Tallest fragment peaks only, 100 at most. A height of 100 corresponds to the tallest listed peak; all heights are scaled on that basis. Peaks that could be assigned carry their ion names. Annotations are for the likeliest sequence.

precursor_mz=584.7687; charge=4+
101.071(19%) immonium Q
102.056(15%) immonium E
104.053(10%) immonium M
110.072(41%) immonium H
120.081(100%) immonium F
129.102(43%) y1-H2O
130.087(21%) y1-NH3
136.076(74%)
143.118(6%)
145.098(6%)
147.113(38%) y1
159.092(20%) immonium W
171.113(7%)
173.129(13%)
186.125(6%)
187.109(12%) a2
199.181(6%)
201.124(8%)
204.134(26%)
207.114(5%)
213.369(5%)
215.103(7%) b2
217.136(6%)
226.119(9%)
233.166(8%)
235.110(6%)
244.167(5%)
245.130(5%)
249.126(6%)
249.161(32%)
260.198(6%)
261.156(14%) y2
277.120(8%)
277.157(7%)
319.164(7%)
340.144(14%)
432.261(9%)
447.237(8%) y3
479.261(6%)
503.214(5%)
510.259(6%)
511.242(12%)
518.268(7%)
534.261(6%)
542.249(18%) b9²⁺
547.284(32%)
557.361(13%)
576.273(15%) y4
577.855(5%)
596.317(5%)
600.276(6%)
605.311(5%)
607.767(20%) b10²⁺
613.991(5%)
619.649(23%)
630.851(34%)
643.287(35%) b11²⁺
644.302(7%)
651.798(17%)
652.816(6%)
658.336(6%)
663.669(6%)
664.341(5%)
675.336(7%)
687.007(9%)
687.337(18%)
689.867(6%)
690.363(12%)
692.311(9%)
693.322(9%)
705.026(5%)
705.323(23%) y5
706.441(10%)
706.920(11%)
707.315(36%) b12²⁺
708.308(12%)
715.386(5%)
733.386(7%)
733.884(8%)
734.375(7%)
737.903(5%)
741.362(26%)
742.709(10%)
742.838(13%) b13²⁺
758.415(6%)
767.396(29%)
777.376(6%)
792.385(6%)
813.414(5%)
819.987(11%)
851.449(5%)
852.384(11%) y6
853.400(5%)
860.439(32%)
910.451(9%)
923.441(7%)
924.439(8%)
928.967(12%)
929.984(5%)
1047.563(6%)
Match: DVLGM(ox)RHEEMAQAFEEWNK (strong, 85%); alternatively DVLGMRHEEM(ox)AQAFEEWNK (very weak, 10%)
Calculated monoisotopic mass: 2335.0362 Da
Share of listed intensity explained: 38%
Measured neutral mass: 2335.046 Da
Stretches of unproven order: D1-V2, L3-E9

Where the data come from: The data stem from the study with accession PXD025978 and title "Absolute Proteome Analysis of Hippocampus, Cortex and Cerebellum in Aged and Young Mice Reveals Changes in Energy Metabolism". The sample is from Mus musculus. Conditions of this sample: strain: C57BL/10J; extract: SDS lysate, MED FASP LysC and trypsin digest. Proteolysis was carried out with trypsin. How were the spectra acquired? On Q Exactive HF, using HCD.